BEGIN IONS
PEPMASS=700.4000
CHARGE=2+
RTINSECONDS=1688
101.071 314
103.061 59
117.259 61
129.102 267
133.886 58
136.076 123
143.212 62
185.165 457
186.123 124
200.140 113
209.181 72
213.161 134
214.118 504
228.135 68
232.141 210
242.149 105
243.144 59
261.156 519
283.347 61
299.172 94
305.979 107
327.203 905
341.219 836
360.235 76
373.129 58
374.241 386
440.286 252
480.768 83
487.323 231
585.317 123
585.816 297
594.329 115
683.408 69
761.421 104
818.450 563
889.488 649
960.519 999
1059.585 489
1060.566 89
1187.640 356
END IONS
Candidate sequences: no peptide assigned

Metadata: The sample under study is from Homo sapiens. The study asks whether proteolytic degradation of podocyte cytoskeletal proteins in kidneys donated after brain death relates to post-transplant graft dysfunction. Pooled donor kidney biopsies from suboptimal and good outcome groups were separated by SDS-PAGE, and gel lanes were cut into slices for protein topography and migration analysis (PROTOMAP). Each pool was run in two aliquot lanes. Conditions of this sample: run type: fraction series; material: kidney cortex biopsy, pooled; fraction: gel slice 13. Enzymatic digestion was performed using trypsin. Tandem mass spectra were obtained on Q Exactive HF.